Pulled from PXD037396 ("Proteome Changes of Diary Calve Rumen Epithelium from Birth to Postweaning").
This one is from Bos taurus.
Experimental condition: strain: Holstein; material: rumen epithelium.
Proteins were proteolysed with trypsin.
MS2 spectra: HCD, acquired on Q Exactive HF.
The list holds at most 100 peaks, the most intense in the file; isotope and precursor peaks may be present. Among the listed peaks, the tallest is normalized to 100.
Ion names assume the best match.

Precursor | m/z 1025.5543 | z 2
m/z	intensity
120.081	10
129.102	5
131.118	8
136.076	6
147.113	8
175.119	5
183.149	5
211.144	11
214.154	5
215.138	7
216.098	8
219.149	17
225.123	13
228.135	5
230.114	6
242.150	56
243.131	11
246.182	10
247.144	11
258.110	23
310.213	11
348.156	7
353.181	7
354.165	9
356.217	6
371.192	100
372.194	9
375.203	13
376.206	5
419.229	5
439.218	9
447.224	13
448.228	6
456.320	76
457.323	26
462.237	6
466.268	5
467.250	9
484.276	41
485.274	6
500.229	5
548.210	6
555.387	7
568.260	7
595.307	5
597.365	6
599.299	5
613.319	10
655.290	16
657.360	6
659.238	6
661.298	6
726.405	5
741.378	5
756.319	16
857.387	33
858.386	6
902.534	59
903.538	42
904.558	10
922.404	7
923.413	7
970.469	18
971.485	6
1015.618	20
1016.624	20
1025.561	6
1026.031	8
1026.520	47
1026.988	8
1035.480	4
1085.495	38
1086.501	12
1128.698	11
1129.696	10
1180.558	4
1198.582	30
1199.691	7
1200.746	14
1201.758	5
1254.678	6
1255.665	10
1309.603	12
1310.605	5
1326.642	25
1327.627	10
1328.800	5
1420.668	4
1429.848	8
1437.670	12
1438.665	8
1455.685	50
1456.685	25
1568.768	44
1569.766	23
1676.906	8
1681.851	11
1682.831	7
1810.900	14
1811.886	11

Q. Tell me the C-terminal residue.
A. It is lysine (K).

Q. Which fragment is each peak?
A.
147.113 y1+
246.182 y2+
456.320 y4+
555.387 y5+
902.534 y8+
1015.618 y9+
1128.698 y10+
247.144 b2+
375.203 b3+
462.237 b4+
922.404 b8+
1035.480 b9+
129.102 y1-H2O+
219.149 a2+
1025.561 prec++
310.213 VPL internal
348.156 PSY internal
447.224 PSYV internal
657.360 PSYVPL internal
120.081 immonium F
136.076 immonium Y
376.206 b3+ isotope
448.228 PSYV internal isotope
457.323 y4+ isotope
903.538 y8+ isotope
923.413 b8+ isotope
1016.624 y9+ isotope
1129.696 y10+ isotope

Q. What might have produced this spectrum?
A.
  FVQSC(cam)TQAIIPSYVPLVK	almost certain

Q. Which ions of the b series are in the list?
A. b2, b3, b4, b8 and b9.

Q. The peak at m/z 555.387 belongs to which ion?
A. For m/z 555.387, the assignment is y5+: the last 5 residues (VPLVK), charge 1+.

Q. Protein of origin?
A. Oxygen-dependent coproporphyrinogen-III oxidase, mitochondrial (CPOX, E1BKY9), residues 348 to 365.

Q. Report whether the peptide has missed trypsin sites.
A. Zero missed sites.